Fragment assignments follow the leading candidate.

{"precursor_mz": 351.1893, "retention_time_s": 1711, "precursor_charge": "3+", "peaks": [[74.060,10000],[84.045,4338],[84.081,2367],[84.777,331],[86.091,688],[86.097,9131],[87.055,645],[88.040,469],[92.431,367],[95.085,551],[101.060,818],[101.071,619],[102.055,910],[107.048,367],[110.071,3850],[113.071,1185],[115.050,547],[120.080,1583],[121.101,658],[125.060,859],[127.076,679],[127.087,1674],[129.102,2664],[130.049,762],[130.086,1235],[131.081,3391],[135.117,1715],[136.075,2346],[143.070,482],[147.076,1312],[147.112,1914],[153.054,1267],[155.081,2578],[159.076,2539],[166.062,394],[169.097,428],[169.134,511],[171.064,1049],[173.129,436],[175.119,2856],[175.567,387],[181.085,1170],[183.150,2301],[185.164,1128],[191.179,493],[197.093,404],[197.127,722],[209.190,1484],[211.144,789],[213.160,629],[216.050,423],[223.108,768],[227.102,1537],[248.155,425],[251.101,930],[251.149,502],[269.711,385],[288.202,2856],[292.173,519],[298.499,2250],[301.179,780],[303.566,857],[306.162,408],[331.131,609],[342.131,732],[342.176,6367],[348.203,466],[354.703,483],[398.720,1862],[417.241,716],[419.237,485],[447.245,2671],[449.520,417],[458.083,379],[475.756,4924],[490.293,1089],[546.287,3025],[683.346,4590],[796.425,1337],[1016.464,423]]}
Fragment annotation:
  175.119 y1 +R
  288.202 y2 +L
  417.241 y3 +E
  546.287 y4 +E
  683.346 y5 +H
  342.176 y5^2+
  796.425 y6 +L
  398.720 y6^2+
  447.245 y7^2+ +P
  298.499 y7^3+
  475.756 y8^2+ +G
  159.076 b2 +TG
  74.060 a1
  131.081 a2
  127.087 int. GP-CO
  155.081 int. GP
  183.150 int. PL-CO
  211.144 int. PL
  251.149 int. LH
  348.203 int. PLH
  84.045 imm E-H2O
  86.097 imm L/I
  102.055 imm E
  110.071 imm H
Peptide: TGPLHEELR
Probability: 0.99
Molecular formula: C45H74N14O15 | Share of listed intensity explained: 62% | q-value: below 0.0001 | Protein match: Sarcosine dehydrogenase (SARDH, E1BB28) | Residues: 486-494 | Species: Bos taurus | Precursor neutral mass: 1050.546 Da | Order taken from the database: none

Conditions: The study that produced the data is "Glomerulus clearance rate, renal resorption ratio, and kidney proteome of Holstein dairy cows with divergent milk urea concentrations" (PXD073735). The sample was sourced from Bos taurus. Recorded for this sample: strain: German Holstein; material: kidney cortex and medulla; medium: total mixed ration, 15% crude protein. For digestion, trypsin was used. The instrument in this experiment was Q Exactive HF.